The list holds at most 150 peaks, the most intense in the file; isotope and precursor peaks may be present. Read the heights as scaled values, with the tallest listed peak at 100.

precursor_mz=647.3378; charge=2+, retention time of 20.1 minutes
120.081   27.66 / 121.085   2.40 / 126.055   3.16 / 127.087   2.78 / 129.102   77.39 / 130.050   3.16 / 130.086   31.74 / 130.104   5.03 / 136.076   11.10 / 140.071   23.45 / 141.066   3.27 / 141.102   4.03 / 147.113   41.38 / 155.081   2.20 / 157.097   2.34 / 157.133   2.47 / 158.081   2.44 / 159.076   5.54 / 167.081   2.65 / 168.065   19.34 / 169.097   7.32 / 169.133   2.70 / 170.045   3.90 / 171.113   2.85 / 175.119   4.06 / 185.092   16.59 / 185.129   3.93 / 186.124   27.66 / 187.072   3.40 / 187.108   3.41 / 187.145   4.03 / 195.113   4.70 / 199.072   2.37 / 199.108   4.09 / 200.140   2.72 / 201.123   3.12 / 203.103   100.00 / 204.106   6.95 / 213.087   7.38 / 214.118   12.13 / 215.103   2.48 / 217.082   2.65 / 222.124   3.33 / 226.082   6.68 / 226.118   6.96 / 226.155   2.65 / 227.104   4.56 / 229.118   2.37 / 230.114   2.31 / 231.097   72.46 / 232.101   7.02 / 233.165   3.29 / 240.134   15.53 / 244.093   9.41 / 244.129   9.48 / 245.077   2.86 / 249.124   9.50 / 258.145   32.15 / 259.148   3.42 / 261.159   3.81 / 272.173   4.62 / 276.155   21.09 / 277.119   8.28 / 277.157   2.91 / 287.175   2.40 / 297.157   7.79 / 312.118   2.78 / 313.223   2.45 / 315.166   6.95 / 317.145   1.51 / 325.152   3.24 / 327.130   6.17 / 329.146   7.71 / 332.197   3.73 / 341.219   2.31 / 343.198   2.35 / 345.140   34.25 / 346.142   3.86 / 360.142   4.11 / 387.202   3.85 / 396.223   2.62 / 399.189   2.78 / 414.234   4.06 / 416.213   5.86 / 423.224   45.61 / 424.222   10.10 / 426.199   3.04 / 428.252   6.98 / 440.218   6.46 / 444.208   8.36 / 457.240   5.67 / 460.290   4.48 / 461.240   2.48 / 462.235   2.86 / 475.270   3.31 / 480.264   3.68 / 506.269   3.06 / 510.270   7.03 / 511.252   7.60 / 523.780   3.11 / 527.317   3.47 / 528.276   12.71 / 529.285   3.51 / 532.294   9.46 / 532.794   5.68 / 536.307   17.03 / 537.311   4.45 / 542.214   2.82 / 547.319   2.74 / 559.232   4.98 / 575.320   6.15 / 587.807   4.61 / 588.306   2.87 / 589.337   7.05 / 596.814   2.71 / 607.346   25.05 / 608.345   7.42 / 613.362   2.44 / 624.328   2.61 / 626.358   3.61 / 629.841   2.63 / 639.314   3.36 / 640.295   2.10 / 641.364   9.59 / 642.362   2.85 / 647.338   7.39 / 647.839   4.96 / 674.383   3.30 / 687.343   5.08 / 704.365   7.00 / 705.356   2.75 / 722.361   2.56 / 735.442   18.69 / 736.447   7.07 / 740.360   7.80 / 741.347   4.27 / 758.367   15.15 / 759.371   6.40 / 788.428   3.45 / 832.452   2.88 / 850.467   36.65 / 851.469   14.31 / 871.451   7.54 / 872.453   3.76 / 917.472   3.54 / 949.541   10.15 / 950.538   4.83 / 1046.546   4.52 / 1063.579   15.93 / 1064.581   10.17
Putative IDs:
  TENVDKAIFEK, near certain, 99%
Calculated mass: 1292.6612 Da
Share of listed intensity explained: 74%
Bond coverage: 10 of 10
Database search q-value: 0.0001
Precursor neutral mass: 1292.661 Da
Fragment assignments: 147.113 y1; 276.155 y2; 423.224 y3; 536.307 y4; 607.346 y5; 735.442 y6; 850.467 y7; 949.541 y8; 475.270 y8++; 1063.579 y9; 532.294 y9++; 596.814 y10++; 231.097 b2; 345.140 b3; 444.208 b4; 559.232 b5; 758.367 b7; 871.451 b8; 129.102 y1-H2O; 130.086 y1-NH3; 258.145 y2-H2O; 589.337 y5-H2O; 832.452 y7-H2O; 1046.546 y9-NH3; 523.780 y9-NH3++; 587.807 y10-H2O++; 213.087 b2-H2O; 327.130 b3-H2O; 426.199 b4-H2O; 542.214 b5-NH3; 740.360 b7-H2O; 741.347 b7-NH3; 203.103 a2; 317.145 a3; 416.213 a4; 647.338 parent++; 157.133 internal AI-CO; 185.129 internal AI; 186.124 internal NV-CO; 187.108 internal VD-CO; 200.140 internal KA; 214.118 internal NV; 215.103 internal VD; 226.082 internal EN-H2O; 233.165 internal IF-CO; 244.093 internal EN; 244.129 internal DK; 249.124 internal FE-CO; 261.159 internal IF; 277.119 internal FE; 313.223 internal KAI; 315.166 internal DKA; 329.146 internal NVD; 332.197 internal AIF; 343.198 internal VDK; 414.234 internal VDKA; 428.252 internal DKAI; 457.240 internal NVDK; 460.290 internal KAIF; 461.240 internal AIFE; 120.081 imm. F; 121.085 imm. F 13C; 130.104 y1-H2O 13C; 204.106 a2 13C; 232.101 b2 13C; 259.148 y2-H2O 13C; 277.157 y2 13C; 346.142 b3 13C; 532.794 y9++ 13C; 537.311 y4 13C; 588.306 y10-H2O++ 13C; 608.345 y5 13C; 647.839 parent++ 13C; 736.447 y6 13C; 759.371 b7 13C; 851.469 y7 13C; 872.453 b8 13C; 950.538 y8 13C; 1064.581 y9 13C

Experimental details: The sample: organism: Alternaria alternata; material: resting conidia. Proteins were digested with trypsin. Measured on Q Exactive.